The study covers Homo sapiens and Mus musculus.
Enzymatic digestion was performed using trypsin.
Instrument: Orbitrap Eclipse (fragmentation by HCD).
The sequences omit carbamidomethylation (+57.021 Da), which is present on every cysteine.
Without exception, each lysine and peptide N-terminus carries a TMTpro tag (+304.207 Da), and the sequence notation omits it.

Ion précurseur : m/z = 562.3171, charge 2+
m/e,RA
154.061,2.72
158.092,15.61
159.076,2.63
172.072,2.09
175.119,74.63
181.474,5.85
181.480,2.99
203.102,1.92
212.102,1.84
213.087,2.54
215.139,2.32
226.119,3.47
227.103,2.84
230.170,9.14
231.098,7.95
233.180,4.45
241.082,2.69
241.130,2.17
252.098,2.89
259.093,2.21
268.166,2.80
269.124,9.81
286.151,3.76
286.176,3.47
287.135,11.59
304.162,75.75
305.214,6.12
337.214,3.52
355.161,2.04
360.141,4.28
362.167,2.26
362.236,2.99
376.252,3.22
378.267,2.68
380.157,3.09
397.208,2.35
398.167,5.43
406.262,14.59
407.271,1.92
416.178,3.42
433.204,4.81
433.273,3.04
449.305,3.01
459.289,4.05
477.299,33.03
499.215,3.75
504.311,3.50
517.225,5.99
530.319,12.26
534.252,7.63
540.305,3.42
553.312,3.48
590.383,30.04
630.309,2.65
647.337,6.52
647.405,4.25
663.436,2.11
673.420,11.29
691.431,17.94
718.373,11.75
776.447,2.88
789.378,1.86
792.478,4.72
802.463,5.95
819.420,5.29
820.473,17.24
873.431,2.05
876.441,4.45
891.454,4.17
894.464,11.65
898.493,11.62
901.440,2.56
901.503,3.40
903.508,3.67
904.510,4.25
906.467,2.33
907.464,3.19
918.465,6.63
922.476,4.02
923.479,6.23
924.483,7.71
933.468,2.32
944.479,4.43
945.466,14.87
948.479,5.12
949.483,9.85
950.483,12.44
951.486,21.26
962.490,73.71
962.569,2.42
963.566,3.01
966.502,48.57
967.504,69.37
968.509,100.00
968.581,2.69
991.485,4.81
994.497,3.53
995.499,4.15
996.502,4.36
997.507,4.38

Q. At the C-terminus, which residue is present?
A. Arginine [R].

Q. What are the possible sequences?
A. TALTEER
Estimated confidence: high

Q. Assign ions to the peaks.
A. y1-NH3 (158.092); y1 (175.119); internal ALT-H2O (268.166); y2-H2O (286.151); internal ALT (286.176); y2-NH3 (287.135); y2 (304.162); cleaved tag (305.214); internal TEE (360.141); a1 (378.267); b1 (406.262); y3-NH3 (416.178); y3 (433.204); a2 (449.305); b2-H2O (459.289); b2 (477.299); y4-NH3 (517.225); y4 (534.252); prec-H2O++ (553.312); b3 (590.383); y5-NH3 (630.309); y5 (647.337); a4 (663.436); b4-H2O (673.420); b4 (691.431); y6 (718.373); a5 (792.478); b5-H2O (802.463); b5 (820.473)

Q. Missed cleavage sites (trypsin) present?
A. Zero.